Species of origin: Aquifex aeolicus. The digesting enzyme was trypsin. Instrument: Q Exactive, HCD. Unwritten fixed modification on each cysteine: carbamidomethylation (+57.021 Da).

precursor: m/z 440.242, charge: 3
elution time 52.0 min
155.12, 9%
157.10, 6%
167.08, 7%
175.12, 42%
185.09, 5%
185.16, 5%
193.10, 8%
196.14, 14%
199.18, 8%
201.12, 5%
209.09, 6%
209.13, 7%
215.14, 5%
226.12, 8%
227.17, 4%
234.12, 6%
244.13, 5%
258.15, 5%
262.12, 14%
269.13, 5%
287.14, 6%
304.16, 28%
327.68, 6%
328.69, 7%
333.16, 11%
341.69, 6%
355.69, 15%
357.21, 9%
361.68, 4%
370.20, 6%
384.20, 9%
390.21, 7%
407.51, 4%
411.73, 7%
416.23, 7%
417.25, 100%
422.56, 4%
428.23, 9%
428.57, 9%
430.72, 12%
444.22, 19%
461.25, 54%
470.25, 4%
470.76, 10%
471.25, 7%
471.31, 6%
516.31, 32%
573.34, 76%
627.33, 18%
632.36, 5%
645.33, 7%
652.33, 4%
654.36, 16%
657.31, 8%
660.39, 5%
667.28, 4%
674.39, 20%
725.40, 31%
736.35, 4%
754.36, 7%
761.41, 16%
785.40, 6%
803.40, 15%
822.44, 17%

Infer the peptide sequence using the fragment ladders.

In neutral form, the 3+ precursor at m/z 440.242 has a mass of 1317.704 Da.

For the y series, read from the C-terminus and start from water plus a proton (19.018):
y1 175.12: +156.10 = R
y2 304.16: +129.04 = E
y3 417.25: +113.09 = L/I
y4 516.31: +99.06 = V
y5 573.34: +57.03 = G
y6 674.39: +101.05 = T
y7 761.41: +87.02 = S
MH+ minus the last y ion: 557.30 = a stretch of undetermined residues

Reading from the N-terminal end, the b series starts at a proton (1.007):
b 390.21: +389.20 = a stretch of undetermined residues
b 461.25: +71.04 = A
b 645.33: +184.08 = a gap (could be P + S, in either order)
b 803.40: +158.07 = a gap (could be A + S, or G + T, in either order)

Joining the ladders at b 461.25 and y 761.41: 97.06 = P

Putting the steps together: <389.20>APSTGVLER. This is not a full sequence. Mass does not tell L from I, so L stands for either.

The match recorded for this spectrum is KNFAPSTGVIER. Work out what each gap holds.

KNF accounts for the 389.20 gap (calc. 389.206).
Whole peptide: calculated 1317.704 Da, measured 1317.704.

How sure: 99%
What each peak is:
- 417.25: y3
- 573.34: y5
- 461.25: b4
- 175.12: y1
- 516.31: y4
- 304.16: y2
- 674.39: y6
- 444.22: b4-17
- 627.33: b6-18
- 761.41: y7
- 803.40: b8
- 262.12: int NF
- 333.16: int NFA
- 226.12: b2-17
- 390.21: b3
- 167.08: int PS-18
- 645.33: b6
- 328.69: y6-18^2
- 209.13: y3^2
- 785.40: b8-18
- 234.12: int NF-28
- 287.14: y2-17
- 157.10: int GV
- 258.15: int TGV
- 185.09: int PS